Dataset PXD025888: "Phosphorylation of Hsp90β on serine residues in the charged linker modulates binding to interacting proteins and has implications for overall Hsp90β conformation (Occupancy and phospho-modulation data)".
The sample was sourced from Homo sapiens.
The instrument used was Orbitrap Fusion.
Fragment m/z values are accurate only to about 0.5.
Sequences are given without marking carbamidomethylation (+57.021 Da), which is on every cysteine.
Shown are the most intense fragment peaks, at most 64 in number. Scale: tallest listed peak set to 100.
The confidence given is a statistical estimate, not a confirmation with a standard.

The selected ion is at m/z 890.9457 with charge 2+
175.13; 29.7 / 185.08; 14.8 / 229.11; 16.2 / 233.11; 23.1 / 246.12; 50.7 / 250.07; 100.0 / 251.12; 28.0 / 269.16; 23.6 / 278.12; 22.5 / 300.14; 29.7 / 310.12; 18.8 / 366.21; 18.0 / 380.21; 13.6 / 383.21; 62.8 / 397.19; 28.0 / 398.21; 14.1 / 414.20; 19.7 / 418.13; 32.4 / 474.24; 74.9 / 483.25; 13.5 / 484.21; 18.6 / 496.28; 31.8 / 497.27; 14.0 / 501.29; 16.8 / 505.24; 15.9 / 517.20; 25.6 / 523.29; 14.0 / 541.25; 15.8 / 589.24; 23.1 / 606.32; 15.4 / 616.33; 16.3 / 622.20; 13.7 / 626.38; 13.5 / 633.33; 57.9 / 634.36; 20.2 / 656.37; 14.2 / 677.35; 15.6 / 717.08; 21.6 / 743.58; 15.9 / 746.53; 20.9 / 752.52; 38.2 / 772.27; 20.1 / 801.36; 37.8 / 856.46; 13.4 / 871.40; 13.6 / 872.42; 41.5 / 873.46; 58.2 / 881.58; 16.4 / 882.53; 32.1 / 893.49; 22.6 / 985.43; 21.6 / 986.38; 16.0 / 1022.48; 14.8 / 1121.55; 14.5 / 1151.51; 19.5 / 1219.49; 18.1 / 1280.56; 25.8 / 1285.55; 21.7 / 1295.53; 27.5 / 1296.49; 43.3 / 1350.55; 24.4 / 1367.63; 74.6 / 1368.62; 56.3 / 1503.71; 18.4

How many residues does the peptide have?
14 residues in total.

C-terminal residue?
That is lysine (K).

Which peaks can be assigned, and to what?
y2: 269.16
y3: 383.21
y4: 496.28
y5: 633.33
y6: 746.53
y7: 893.49
y8: 1022.48
y9: 1151.51
y10: 1280.56
y11: 1367.63
y12: 1503.71
y12^2+: 752.52
b2: 278.12
b3: 414.20
b4: 501.29
b10: 1285.55
y3-NH3: 366.21
y5-NH3: 616.33
b3-NH3: 397.19
b4-H2O: 483.25
b4-NH3: 484.21
b7-NH3: 871.40
a2: 250.07
y4 M+1: 497.27
y5 M+1: 634.36
y11 M+1: 1368.62

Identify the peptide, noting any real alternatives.
* NYK[Label:13C(6)15N(2)]SEEEFIHINNK[Label:13C(6)15N(2)], confident

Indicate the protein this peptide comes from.
Lysine--tRNA ligase (KARS1, Q15046), residues 162 to 175.

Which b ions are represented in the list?
b2, b3, b4 and b10.

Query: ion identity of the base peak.
The peak at m/z 250.07 is assigned to a2, which represents the first 2 residues (NY), charge 1+, minus CO.

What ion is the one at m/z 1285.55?
The ion observed at m/z 1285.55 is b10. It represents the first 10 residues (NYKSEEEFIH), charge 1+.